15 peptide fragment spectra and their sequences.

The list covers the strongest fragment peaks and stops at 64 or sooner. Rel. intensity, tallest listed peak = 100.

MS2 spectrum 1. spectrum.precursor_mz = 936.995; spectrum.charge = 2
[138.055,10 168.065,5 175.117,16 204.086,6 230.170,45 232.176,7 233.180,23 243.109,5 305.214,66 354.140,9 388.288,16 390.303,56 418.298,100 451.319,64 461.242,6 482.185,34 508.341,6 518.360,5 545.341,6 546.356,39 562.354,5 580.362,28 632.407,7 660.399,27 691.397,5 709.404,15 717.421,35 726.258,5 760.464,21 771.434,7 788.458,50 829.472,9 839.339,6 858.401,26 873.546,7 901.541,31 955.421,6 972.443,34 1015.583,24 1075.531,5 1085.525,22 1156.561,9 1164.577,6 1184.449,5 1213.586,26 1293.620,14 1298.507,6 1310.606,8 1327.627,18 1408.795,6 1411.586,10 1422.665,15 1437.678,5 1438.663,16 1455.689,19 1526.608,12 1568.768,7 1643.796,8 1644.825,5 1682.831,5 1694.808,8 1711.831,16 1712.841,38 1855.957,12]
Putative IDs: {"[+304.2071]-IQNGALNC[+45.9877]EEK[+304.2071]": "high"}
Matched peaks:
243.11 → int QN
305.21 → whole tag
390.30 → a1
418.30 → b1
451.32 → y1
518.36 → a2
546.36 → b2
562.35 → y2-H2O
580.36 → y2
632.41 → a3
660.40 → b3
691.40 → y3-H2O
709.40 → y3
717.42 → b4
760.46 → a5
771.43 → b5-NH3
788.46 → b5
858.40 → y4
873.55 → a6
901.54 → b6
955.42 → y5-NH3
972.44 → y5
1015.58 → b7
1085.53 → y6
1156.56 → y7
1164.58 → b8
1213.59 → y8
1293.62 → b9
1310.61 → y9-NH3
1327.63 → y9
1422.67 → b10
1437.68 → y10-H2O
1438.66 → y10-NH3
1455.69 → y10

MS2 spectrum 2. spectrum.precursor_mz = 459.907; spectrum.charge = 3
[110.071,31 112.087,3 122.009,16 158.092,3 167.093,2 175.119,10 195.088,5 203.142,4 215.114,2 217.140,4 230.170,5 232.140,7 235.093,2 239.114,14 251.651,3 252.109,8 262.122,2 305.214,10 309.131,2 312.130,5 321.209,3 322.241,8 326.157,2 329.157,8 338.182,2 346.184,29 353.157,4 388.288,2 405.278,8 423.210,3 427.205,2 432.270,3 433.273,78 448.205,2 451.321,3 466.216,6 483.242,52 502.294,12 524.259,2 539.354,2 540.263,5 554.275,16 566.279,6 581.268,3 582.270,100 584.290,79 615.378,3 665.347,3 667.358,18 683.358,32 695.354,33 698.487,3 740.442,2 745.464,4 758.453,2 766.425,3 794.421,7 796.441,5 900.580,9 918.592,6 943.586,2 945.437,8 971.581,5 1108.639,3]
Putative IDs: {"[+304.2071]-QC[+45.9877]LVTHNGR": "high"}
Matched peaks:
110.07 → imm H
112.09 → imm R-NH3
158.09 → y1-NH3
175.12 → y1
215.11 → y2-NH3
232.14 → y2
239.11 → int TH
252.11 → int HN
305.21 → whole tag
309.13 → int HNG
329.16 → y3-NH3
338.18 → int VTH
346.18 → y3
353.16 → int THN
405.28 → a1
433.27 → b1
466.22 → y4-NH3
483.24 → y4
554.28 → a2
566.28 → y5-H2O
582.27 → b2
584.29 → y5
665.35 → y6-H2O
667.36 → a3
683.36 → y6
695.35 → b3
766.43 → a4
794.42 → b4
796.44 → y7
945.44 → y8

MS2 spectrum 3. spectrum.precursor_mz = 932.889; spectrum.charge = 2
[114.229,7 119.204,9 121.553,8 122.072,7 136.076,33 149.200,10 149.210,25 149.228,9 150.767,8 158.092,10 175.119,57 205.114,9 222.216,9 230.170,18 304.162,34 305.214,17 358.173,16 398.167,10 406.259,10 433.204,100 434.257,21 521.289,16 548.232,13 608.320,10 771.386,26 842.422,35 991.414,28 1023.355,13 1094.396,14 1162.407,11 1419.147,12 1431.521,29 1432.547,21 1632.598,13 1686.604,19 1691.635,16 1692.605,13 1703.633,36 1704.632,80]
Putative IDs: {"[+304.2071]-ESSYAC[+45.9877]YYDEER": "high"}
Matched peaks:
136.08 → imm Y
158.09 → y1-NH3
175.12 → y1
304.16 → y2
305.21 → whole tag
406.26 → a1
433.20 → y3
434.26 → b1
521.29 → b2
548.23 → y4
608.32 → b3
771.39 → b4
842.42 → b5
991.41 → b6
1023.36 → y7
1094.40 → y8
1431.52 → y11

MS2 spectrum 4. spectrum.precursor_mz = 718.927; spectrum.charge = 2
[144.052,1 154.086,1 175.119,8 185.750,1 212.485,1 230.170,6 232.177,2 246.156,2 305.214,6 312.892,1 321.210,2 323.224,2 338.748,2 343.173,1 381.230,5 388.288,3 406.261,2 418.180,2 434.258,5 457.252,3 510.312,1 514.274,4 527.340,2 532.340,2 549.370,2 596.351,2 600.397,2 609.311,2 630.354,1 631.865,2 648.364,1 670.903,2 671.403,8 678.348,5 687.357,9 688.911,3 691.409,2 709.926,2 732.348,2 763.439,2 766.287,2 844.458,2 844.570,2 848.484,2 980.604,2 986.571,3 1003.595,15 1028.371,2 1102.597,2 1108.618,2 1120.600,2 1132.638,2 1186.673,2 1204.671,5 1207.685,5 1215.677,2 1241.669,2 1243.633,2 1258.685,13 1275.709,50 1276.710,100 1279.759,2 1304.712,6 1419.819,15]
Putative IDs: {"(+304.21)-EGK(+304.21)GPNAR": "high"}
Matched peaks:
175.12 → y1
246.16 → y2
305.21 → whole tag
343.17 → y3-NH3
406.26 → a1
434.26 → b1
457.25 → y4
514.27 → y5
596.35 → b6 2+
631.87 → b7 2+
709.93 → p-H2O 2+
980.60 → b4
986.57 → y7-NH3
1003.60 → y7

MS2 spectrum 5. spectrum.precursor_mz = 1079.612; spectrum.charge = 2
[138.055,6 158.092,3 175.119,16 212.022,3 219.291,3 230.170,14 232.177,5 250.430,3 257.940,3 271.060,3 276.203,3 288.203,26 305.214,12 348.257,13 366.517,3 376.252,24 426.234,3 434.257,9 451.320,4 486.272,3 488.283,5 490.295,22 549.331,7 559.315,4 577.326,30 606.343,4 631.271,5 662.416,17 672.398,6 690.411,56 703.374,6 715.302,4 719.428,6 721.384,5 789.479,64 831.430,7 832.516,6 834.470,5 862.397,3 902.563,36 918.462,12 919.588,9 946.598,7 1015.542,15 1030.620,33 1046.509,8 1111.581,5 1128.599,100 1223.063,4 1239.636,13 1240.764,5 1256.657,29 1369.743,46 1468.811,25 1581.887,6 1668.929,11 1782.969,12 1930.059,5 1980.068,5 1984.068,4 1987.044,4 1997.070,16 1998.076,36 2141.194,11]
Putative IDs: {"(+304.21)-ANSLVLQPISQSQAEIR": "very high"}
Matched peaks:
158.09 → y1-NH3
175.12 → y1
288.20 → y2
305.21 → whole tag
348.26 → a1
376.25 → b1
426.23 → int QPIS
488.28 → y4
490.30 → b2
549.33 → a3
559.32 → b3-H2O
577.33 → b3
662.42 → a4
672.40 → b4-H2O
690.41 → b4
703.37 → y6
789.48 → b5
831.43 → y7
902.56 → b6
918.46 → y8
1030.62 → b7
1111.58 → y10-NH3
1128.60 → y10
1239.64 → y11-NH3
1240.76 → b9
1256.66 → y11
1369.74 → y12
1468.81 → y13
1581.89 → y14
1668.93 → y15
1782.97 → y16

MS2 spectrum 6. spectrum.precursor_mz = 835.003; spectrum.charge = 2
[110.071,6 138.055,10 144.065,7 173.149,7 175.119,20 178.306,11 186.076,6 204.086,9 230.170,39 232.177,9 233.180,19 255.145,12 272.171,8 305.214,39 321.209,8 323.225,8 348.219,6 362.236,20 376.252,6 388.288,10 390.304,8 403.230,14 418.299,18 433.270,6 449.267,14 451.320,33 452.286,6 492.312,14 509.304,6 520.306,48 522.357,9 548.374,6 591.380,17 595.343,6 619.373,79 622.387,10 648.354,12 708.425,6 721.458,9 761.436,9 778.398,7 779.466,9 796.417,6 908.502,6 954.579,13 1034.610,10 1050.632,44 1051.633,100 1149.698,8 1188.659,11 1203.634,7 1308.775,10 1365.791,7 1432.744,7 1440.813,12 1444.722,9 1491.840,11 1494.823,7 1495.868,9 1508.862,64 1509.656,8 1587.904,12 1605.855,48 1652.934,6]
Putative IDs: {"(+304.21)-GSAVPPSTVLLAPR": "high"}
Matched peaks:
175.12 → y1
255.15 → y2-NH3
272.17 → y2
305.21 → whole tag
362.24 → b1
449.27 → b2
492.31 → a3
520.31 → b3
591.38 → a4
595.34 → int PPSTVL
619.37 → b4
1050.63 → y10
1149.70 → y11
1308.78 → b11-H2O

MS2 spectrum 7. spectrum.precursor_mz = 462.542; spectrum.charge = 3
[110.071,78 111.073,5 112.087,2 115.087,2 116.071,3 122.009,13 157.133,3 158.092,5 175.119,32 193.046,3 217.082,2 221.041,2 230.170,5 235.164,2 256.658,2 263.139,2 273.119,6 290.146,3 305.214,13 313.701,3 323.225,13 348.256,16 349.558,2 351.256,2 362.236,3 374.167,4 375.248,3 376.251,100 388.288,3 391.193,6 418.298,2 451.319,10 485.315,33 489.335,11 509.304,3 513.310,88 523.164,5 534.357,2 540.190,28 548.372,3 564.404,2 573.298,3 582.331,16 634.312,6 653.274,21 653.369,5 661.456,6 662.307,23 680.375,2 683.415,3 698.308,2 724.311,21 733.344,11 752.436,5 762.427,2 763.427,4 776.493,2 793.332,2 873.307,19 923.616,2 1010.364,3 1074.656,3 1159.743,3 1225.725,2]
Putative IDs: {"[+304.2071]-AHC[+45.9877]AIC[+45.9877]TDR": "high"}
Matched peaks:
110.07 → imm H
111.07 → imm H M+1
112.09 → imm R-NH3
158.09 → y1-NH3
175.12 → y1
193.05 → int C[+45.9877]A-CO
217.08 → int TD
221.04 → int C[+45.9877]A
273.12 → y2-NH3
290.15 → y2
305.21 → whole tag
348.26 → a1
374.17 → y3-NH3
376.25 → b1
391.19 → y3
485.32 → a2
513.31 → b2
523.16 → y4-NH3
540.19 → y4
634.31 → a3
653.27 → y5
662.31 → b3
724.31 → y6
733.34 → b4
873.31 → y7
1010.36 → y8

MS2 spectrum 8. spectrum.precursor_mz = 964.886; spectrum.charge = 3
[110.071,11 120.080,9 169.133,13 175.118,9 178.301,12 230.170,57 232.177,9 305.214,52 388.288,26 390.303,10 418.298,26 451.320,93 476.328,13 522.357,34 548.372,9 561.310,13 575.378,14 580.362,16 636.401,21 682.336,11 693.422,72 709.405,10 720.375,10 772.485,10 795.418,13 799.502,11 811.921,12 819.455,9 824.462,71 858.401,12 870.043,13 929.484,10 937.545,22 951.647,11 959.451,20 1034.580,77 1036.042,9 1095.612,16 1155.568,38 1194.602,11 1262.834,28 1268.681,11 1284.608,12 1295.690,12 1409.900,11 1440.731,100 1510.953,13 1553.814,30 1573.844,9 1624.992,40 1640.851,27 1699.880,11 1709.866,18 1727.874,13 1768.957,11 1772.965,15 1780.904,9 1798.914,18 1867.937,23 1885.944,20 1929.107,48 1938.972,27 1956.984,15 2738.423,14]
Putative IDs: {"[+304.2071]-LTK[+304.2071]PTLFTNIPVTC[+45.9877]EEK[+304.2071]": "high"}
Matched peaks:
120.08 → imm F
305.21 → whole tag
390.30 → a1
418.30 → b1
451.32 → y1
476.33 → b3 2+
575.38 → b5 2+
580.36 → y2
709.41 → y3
858.40 → y4
951.65 → b3
959.45 → y5
1155.57 → y7
1262.83 → b6
1409.90 → b7
1510.95 → b8
1624.99 → b9

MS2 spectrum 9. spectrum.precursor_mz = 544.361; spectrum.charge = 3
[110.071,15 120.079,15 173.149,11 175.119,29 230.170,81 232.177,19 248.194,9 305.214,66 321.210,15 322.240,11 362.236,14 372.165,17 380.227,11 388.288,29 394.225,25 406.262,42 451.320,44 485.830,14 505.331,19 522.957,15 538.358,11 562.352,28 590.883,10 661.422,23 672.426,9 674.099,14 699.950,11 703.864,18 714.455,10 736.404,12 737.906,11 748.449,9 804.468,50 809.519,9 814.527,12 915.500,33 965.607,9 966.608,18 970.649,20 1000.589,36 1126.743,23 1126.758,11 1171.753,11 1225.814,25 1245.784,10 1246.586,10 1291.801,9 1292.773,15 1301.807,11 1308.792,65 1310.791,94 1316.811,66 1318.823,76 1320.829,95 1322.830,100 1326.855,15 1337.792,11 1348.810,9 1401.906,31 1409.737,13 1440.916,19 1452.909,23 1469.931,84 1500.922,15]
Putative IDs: {"(+304.21)-TVGVSK(+304.21)K(+304.21)": "very high"}
Matched peaks:
305.21 → whole tag
406.26 → b1
451.32 → y1
485.83 → y3 2+
505.33 → b2
538.36 → p-H2O 3+
562.35 → b3
590.88 → b6 2+
661.42 → b4
748.45 → b5
970.65 → y3
1126.74 → y5
1225.81 → y6

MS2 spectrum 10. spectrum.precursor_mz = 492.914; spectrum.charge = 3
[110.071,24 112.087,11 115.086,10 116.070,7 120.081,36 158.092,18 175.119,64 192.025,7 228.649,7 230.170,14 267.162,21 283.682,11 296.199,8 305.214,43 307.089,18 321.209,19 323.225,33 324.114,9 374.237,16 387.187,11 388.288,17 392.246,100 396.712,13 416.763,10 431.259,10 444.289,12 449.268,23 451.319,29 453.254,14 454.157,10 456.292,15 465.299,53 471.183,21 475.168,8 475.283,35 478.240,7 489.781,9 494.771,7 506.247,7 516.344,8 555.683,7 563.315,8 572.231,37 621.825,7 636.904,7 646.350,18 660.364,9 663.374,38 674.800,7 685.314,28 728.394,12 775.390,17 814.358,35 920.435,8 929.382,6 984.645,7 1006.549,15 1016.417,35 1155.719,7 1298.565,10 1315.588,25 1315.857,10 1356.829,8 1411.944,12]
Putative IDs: {"[+304.2071]-RSDELTFC[+45.9877]R": "high"}
Matched peaks:
112.09 → imm R-NH3
120.08 → imm F
158.09 → y1-NH3
175.12 → y1
305.21 → whole tag
307.09 → y2-NH3
324.11 → y2
396.71 → b4 2+
453.25 → b5 2+
454.16 → y3-NH3
471.18 → y3
494.77 → b6-H2O 2+
572.23 → y4
646.35 → b3-NH3
663.37 → b3
685.31 → y5
775.39 → b4-NH3
814.36 → y6
929.38 → y7
1006.55 → b6
1016.42 → y8

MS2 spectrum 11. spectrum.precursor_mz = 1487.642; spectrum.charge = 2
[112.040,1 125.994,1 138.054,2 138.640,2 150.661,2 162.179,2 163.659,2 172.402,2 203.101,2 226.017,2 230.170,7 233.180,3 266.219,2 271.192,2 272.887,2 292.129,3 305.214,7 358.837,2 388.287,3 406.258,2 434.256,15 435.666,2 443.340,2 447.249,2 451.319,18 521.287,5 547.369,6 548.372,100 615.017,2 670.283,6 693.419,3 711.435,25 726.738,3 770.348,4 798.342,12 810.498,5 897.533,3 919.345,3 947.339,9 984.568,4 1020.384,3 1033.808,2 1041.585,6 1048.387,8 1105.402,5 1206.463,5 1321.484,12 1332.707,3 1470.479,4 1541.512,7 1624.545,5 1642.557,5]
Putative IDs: {"[+304.2071]-ESC[+45.9877]QC[+45.9877]TGTDC[+45.9877]ATYQGSSVYPK[+304.2071]": "high"}
Matched peaks:
292.13 → int YQ
305.21 → whole tag
406.26 → a1
434.26 → b1
451.32 → y1
521.29 → b2
548.37 → y2
670.28 → b3
693.42 → y3-H2O
711.44 → y3
770.35 → a4
798.34 → b4
810.50 → y4
897.53 → y5
919.35 → a5
947.34 → b5
984.57 → y6
1041.59 → y7
1048.39 → b6
1105.40 → b7
1206.46 → b8
1321.48 → b9
1332.71 → y9
1470.48 → b10
1541.51 → b11
1624.55 → b12-H2O
1642.56 → b12

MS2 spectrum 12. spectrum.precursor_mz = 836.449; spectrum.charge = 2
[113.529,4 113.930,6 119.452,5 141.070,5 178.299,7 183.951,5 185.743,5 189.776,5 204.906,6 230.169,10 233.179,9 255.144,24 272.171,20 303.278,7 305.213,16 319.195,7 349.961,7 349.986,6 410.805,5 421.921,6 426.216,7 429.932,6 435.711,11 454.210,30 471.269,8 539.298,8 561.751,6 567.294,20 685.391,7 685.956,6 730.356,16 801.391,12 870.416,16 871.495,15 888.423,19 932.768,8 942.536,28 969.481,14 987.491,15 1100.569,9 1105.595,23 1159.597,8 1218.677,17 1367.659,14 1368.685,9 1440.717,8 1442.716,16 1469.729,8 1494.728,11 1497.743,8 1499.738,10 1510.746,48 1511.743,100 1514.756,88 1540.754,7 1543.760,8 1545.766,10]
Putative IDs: {"[+304.2071]-C[+45.9877]LYASVLTAQPR": "high"}
Matched peaks:
255.14 → y2-NH3
272.17 → y2
305.21 → whole tag
426.22 → a1
454.21 → b1
471.27 → y4
539.30 → a2
567.29 → b2
685.39 → y6
730.36 → b3
801.39 → b4
870.42 → b5-H2O
871.50 → y8
888.42 → b5
942.54 → y9
969.48 → b6-H2O
987.49 → b6
1100.57 → b7
1105.60 → y10
1218.68 → y11

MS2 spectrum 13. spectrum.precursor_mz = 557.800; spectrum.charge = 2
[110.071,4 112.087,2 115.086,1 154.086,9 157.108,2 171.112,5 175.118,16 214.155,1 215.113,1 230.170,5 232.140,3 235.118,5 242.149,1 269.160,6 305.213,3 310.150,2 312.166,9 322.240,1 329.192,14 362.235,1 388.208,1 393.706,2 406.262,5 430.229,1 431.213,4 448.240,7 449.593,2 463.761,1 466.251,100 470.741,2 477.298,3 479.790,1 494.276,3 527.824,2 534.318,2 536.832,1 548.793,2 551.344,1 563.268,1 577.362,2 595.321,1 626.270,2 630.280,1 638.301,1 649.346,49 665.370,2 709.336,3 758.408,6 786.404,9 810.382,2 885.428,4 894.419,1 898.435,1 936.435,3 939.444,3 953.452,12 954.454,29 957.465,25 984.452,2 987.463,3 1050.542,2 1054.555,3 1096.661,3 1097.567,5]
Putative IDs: {"(+304.21)-TAGDHPGR": "very high"}
Matched peaks:
110.07 → imm H
112.09 → imm R-NH3
157.11 → y1-H2O
175.12 → y1
215.11 → y2-NH3
232.14 → y2
235.12 → int HP
305.21 → whole tag
312.17 → y3-NH3
329.19 → y3
393.71 → b5 2+
406.26 → b1
448.24 → y4-H2O
466.25 → y4
470.74 → b7 2+
477.30 → b2
534.32 → b3
548.79 → p-H2O 2+
563.27 → y5-H2O
638.30 → y6
649.35 → b4
709.34 → y7
758.41 → a5
786.40 → b5

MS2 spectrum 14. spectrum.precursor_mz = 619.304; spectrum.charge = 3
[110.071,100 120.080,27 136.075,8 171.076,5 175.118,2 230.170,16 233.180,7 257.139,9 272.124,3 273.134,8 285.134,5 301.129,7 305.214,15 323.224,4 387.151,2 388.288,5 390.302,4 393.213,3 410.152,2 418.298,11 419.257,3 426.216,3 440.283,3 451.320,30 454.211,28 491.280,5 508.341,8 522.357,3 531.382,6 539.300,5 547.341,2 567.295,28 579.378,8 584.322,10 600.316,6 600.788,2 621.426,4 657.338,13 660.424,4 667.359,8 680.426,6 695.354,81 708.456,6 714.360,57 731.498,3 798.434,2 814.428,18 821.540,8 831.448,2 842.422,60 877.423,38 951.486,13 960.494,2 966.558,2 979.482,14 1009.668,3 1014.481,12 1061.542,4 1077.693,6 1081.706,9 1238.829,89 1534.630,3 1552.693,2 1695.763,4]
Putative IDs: {"[+304.2071]-C[+45.9877]IQFHYGGC[+45.9877]K[+304.2071]": "high"}
Matched peaks:
110.07 → imm H
120.08 → imm F
136.08 → imm Y
257.14 → int FH-CO
273.13 → int HY-CO
285.13 → int FH
301.13 → int HY
305.21 → whole tag
426.22 → a1
451.32 → y1
454.21 → b1
539.30 → a2
567.30 → b2
600.32 → y2
657.34 → y3
667.36 → a3
695.35 → b3
714.36 → y4
814.43 → a4
842.42 → b4
877.42 → y5
951.49 → a5
979.48 → b5
1014.48 → y6

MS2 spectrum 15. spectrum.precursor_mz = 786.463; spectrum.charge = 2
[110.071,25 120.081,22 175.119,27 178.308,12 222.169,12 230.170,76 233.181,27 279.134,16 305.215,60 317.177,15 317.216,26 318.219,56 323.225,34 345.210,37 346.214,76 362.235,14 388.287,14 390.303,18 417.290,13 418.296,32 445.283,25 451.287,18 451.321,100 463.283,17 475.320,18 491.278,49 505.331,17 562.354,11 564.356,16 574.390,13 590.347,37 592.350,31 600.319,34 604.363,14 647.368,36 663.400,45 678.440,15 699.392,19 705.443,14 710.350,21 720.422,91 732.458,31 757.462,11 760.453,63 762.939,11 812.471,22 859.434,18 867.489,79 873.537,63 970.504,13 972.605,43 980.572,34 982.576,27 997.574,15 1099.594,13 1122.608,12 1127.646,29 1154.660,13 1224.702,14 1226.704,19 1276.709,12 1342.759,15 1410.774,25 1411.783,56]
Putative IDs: {"[+304.2071]-GEVGLLVC[+45.9877]K[+304.2071]": "high"}
Matched peaks:
305.22 → whole tag
362.24 → b1
451.32 → y1
463.28 → y5 2+
491.28 → b2
562.35 → a3
590.35 → b3
600.32 → y2
647.37 → b4
699.39 → y3
732.46 → a5
760.45 → b5
812.47 → y4
873.54 → b6
972.61 → b7
982.58 → y6

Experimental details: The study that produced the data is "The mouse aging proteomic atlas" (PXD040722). This sample is of Mus musculus origin. Proteomic atlas of aging across eight mouse tissues (aorta, brain, heart, kidney, liver, lung, gastrocnemius muscle, abdominal skin) from male mice aged 6, 15, 24 and 30 months, with 4 biological replicates per age. Whole-tissue lysates and, for five tissues, a low-soluble protein-enriched fraction were analysed with TMT16plex labelling, so each multiplexed run combines all ages. Proteins were proteolysed with trypsin. Acquisition instrument: Orbitrap Fusion Lumos.